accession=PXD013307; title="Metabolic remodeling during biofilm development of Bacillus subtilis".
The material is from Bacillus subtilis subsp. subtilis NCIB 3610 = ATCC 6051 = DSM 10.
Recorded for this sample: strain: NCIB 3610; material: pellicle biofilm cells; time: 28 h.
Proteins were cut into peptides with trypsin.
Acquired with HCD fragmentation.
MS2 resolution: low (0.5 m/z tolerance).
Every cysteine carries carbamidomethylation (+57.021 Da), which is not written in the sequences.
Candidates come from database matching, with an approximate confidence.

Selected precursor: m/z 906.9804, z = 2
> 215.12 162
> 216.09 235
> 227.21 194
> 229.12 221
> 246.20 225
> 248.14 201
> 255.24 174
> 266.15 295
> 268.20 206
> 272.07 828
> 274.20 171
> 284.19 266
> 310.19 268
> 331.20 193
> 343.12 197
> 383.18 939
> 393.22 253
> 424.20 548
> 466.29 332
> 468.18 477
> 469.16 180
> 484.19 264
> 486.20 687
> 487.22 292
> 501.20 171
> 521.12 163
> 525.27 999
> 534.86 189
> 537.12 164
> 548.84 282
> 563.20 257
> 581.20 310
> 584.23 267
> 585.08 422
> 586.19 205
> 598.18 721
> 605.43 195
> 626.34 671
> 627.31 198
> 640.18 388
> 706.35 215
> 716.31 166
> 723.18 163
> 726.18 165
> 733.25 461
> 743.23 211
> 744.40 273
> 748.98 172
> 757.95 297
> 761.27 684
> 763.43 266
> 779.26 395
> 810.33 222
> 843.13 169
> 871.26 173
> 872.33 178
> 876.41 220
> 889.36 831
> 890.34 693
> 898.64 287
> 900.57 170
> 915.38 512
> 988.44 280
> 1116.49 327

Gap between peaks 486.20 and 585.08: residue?
Measured gap 98.88 versus residue mass 99.07: a match to valine (V).

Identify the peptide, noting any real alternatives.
{"[Gln->pyro-Glu]-QTASDVIQSGHTIVFVK": "99%"}

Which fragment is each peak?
{"y2-NH3": 229.12, "y2": 246.20, "b3-H2O": 266.15, "b3": 284.19, "a4": 343.12, "y3": 393.22, "b5-H2O": 468.18, "b5": 486.20, "b5 isotope": 487.22, "b6": 585.08, "b6 isotope": 586.19, "y5": 605.43, "y6": 706.35, "y8": 900.57}

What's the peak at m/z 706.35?
You are looking at y6 at m/z 706.35, which corresponds to the last 6 residues (TIVFVK), charge 1+.

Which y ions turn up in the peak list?
y2, y3, y5, y6 and y8.